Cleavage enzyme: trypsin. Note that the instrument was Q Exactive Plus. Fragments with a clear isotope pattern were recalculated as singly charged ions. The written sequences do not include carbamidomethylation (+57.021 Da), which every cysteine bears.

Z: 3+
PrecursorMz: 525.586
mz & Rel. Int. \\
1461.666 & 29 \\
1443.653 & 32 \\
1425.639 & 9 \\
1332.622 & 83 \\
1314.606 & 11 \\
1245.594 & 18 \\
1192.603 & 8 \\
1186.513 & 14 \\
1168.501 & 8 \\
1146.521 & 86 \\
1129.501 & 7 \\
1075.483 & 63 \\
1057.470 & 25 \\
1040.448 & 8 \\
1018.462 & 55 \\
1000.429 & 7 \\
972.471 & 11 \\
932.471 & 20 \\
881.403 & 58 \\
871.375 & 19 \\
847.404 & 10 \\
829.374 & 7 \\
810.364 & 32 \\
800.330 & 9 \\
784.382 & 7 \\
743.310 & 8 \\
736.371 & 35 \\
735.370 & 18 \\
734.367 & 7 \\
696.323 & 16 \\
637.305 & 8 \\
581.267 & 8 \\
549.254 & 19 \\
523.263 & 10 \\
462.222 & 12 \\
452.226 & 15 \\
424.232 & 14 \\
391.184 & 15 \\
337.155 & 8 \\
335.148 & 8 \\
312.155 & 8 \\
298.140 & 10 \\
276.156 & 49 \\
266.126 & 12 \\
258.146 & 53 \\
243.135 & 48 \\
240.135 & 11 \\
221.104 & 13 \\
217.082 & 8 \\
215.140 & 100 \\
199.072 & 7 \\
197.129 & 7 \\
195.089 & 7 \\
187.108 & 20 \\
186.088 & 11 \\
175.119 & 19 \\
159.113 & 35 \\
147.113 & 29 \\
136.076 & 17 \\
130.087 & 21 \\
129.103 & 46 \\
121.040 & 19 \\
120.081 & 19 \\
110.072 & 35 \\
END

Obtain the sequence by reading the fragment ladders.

The precursor ion (m/z 525.586, charge 3+) has a neutral mass of 1573.736 Da.

Stepping through the y ions from the C-terminus, beginning from water plus a proton (19.018):
y1 147.113: +128.095 = K
y2 276.156: +129.043 = E
y3 391.184: +115.028 = D
y4 462.222: +71.038 = A
y5 549.254: +87.032 = S
y6 696.323: +147.069 = F
y7 810.364: +114.041 = N
y8 881.403: +71.039 = A
y9 1018.462: +137.059 = H
y10 1075.483: +57.021 = G
y11 1146.521: +71.038 = A
y12 1245.594: +99.073 = V
y13 1332.622: +87.028 = S
y14 1461.666: +129.044 = E
Taking the last y ion from MH+ leaves 113.08 = L/I

The matched peptide is IESVAGHANFSADEK, calculated mass 1573.737 Da. Note that the steps do not separate L from I.

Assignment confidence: 99%
Interpreted peaks:
mz,ion
110.072,immonium H
120.081,immonium F
129.103,y1-H2O
130.087,y1-NH3
147.113,y1
159.113,int SV-CO
186.088,int AN
187.108,int SV
195.089,int GH
199.072,int ES-H2O
215.140,a2
217.082,int ES
243.135,b2
258.146,y2-H2O
266.126,y5-H2O 2+
276.156,y2
312.155,b3-H2O
391.184,y3
462.222,y4
549.254,y5
696.323,y6
810.364,y7
881.403,y8
1018.462,y9
1057.470,y10-H2O
1075.483,y10
1129.501,y11-NH3
1146.521,y11
1245.594,y12
1314.606,y13-H2O
1332.622,y13
1443.653,y14-H2O
1461.666,y14